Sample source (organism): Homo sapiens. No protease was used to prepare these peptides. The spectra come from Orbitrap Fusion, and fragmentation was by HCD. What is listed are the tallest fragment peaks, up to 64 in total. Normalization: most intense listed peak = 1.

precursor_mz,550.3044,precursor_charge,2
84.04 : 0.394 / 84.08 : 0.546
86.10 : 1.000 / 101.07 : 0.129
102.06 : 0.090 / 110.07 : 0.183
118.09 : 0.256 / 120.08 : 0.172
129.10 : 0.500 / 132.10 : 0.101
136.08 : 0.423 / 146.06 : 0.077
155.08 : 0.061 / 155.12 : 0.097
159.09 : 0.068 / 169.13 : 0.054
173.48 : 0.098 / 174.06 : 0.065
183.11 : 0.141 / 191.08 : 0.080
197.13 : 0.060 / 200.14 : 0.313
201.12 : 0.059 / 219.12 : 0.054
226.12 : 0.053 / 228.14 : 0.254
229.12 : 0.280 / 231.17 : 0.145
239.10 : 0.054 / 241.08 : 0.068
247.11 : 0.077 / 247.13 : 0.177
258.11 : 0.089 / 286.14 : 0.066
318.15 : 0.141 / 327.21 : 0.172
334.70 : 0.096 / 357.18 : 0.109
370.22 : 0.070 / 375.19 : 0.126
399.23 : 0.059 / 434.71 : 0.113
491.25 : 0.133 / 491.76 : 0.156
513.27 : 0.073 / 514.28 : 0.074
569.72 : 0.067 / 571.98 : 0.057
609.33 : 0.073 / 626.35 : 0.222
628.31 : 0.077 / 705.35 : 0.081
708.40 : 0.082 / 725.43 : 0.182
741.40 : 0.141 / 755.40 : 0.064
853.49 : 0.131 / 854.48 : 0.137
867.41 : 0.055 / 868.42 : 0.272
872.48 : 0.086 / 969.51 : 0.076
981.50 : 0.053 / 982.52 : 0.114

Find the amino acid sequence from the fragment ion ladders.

Precursor m/z = 550.3044, charge = 2+, neutral mass = 1098.594 Da.

The y series is read from the C-terminus and starts from water plus a proton (19.018):
y1 118.09: +99.07 = V
y2 247.13: +129.04 = E
y3 375.19: +128.06 = Q
y ion 872.48: +497.29 = an open gap
Remainder from the last y ion to MH+: 227.12 = maybe A + R, or L/I + N, or Q + V; order not shown

b series from the N-terminal end, starting value H+ (1.007):
b2 228.14: +227.13 = maybe A + R, or L/I + N, or Q + V; order not shown
b3 327.21: +99.07 = V
b ion 513.27: +186.06 = maybe W, or A + D, or E + G; order not shown
b ion 626.35: +113.08 = L/I
b ion 725.43: +99.08 = V
b ion 853.49: +128.06 = Q
b ion 982.52: +129.03 = E
Whole peptide (MH+, less water) minus the last b ion: 99.07 = V

From these steps alone: [gap 227.13]V[gap 186.06]LVQEV. L stands for leucine or isoleucine, which have the same mass.

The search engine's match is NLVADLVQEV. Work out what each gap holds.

227.13: NL, 227.127 by calculation
186.06: AD, 186.064 by calculation
Peptide mass: 1098.592 Da (calculated).

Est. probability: 98%
Peak identities: immonium E-18 (84.04), immonium L/I (86.10), immonium Q (101.07), immonium E (102.06), y1 (118.09), a2 (200.14), b2 (228.14), y2-18 (229.12), y2 (247.13), int. VAD (286.14), b3 (327.21), y3-18 (357.18), y3 (375.19), int. LVAD (399.23), b5 (513.27), b6-17 (609.33), b6 (626.35), b7-17 (708.40), b7 (725.43), y7-18 (755.40), b8 (853.49), y8 (872.48), b9 (982.52)